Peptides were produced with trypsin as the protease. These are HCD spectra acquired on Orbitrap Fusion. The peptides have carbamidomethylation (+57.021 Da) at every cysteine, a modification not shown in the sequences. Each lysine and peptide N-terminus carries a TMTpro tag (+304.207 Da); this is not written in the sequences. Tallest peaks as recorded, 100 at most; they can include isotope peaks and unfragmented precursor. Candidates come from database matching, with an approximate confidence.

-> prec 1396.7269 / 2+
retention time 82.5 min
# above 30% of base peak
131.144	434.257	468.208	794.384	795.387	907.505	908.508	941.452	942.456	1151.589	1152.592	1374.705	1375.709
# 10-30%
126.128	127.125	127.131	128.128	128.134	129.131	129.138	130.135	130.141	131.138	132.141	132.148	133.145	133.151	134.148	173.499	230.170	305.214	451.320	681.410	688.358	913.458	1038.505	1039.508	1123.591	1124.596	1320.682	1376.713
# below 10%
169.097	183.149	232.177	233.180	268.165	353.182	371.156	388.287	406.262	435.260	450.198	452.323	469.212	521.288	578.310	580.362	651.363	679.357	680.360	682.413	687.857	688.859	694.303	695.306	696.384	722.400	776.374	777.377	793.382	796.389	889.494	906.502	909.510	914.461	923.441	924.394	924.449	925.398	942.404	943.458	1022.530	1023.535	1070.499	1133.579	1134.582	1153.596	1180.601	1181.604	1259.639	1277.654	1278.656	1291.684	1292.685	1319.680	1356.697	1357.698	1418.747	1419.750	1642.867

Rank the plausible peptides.
ESGTDFPIPAVPPGTDPETEK, firm, 99%

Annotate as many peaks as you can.
794.384: b(5)
907.505: y(5)
941.452: b(6)
1375.709: y(10) M+1
1374.705: y(10)
908.508: y(5) M+1
1151.589: b(8)
468.208: internal-PPGTD
795.387: b(5) M+1
1152.592: b(8) M+1
131.144: tag reporter
942.456: b(6) M+1
434.257: b(1)
128.134: tag reporter
129.131: tag reporter
129.138: tag reporter
451.320: y(1)
128.128: tag reporter
126.128: tag reporter
130.141: tag reporter
131.138: tag reporter
133.151: tag reporter
134.148: tag reporter
127.131: tag reporter
1038.505: b(7)
132.141: tag reporter
132.148: tag reporter
127.125: tag reporter
133.145: tag reporter
130.135: tag reporter
681.410: y(3)
913.458: a(6)
1123.591: a(8)
1039.508: b(7) M+1
1320.682: b(10) M+1
688.358: y(10)++ M+1
1376.713: y(10) M+2
1124.596: a(8) M+1
305.214: whole tag
679.357: b(4)
1277.654: y(9)
580.362: y(2)
1278.656: y(9) M+1
371.156: internal-PGTD
469.212: internal-PPGTD M+1
1319.680: b(10)
521.288: b(2)
268.165: internal-PAV
914.461: a(6) M+1
1180.601: y(8)
169.097: internal-PA
687.857: y(10)++
776.374: b(5)-H2O
406.262: a(1)
578.310: b(3)
1357.698: y(10)-H2O M+1
889.494: y(5)-H2O
452.323: y(1) M+1
909.510: y(5) M+2
1181.604: y(8) M+1
923.441: b(6)-H2O
1418.747: b(11)
651.363: a(4)
943.458: b(6) M+2
435.260: b(1) M+1
1153.596: b(8) M+2
1356.697: y(10)-H2O
1291.684: a(10)
1022.530: y(6)
682.413: y(3) M+1
1133.579: b(8)-H2O
1134.582: b(8)-H2O M+1
796.389: b(5) M+2
1292.685: a(10) M+1
1259.639: y(9)-H2O
680.360: b(4) M+1
777.377: b(5)-H2O M+1
924.449: b(6)-H2O M+1
688.859: y(10)++ M+2
353.182: internal-PPGT
1023.535: y(6) M+1